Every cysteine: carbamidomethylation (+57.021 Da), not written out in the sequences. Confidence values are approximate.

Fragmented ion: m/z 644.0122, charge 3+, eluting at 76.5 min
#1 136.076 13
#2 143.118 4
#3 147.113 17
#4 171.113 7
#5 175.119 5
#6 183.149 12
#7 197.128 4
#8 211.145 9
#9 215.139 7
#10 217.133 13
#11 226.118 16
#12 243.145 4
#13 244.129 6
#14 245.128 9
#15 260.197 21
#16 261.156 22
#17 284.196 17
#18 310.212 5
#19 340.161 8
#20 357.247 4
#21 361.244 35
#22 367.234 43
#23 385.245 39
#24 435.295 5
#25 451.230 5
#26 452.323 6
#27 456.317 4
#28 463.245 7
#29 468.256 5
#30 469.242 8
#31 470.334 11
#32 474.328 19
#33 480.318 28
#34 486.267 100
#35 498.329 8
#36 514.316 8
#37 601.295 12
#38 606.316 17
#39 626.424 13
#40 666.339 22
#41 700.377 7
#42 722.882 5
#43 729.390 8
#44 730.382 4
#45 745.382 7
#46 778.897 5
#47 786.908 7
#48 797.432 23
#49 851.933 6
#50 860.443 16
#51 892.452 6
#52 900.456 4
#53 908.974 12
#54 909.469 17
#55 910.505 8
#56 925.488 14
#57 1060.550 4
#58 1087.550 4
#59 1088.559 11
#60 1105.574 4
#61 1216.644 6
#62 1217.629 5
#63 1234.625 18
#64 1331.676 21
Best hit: IPFIRPADQYKDPQNK
How sure: near certain
Modifications: none | Calculated mass: 1929.0108 Da | Mass error: +2.0 ppm | Explained intensity: 40% | From protein: Unconventional myosin-VI (Myo6, Q64331) | Neutral mass: 1929.015 Da | Stretches of unproven order: I4-D8, P13-Q14
Fragment annotation: 136.076 is imm(Y), 147.113 is y1+, 183.149 is a2+, 211.145 is b2+, 243.145 is y2-H2O+, 244.129 is y2-NH3+, 261.156 is y2+, 340.161 is int(PQN), 468.256 is y4-H2O+, 469.242 is y4-NH3+, 486.267 is y4+, 514.316 is int(PFIR), 601.295 is y5+, 606.316 is y15+++, 722.882 is b12++, 729.390 is y6+, 786.908 is y13++, 851.933 is y14-NH3++, 860.443 is y14++, 892.452 is y7+, 900.456 is y15-NH3++, 908.974 is y15++, 909.469 is y15++ isotope, 910.505 is b8+

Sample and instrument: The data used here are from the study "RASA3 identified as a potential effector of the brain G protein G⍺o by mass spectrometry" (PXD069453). The sample was sourced from Mus musculus. Sample conditions: material: whole brain lysate immunoprecipitate; treatment: anti-Gαo IP, GTPγS; dose: 100 µM nucleotide; extract: gel plug in-gel tryptic digest. The proteins underwent trypsin digestion. Which instrument? Q Exactive Plus.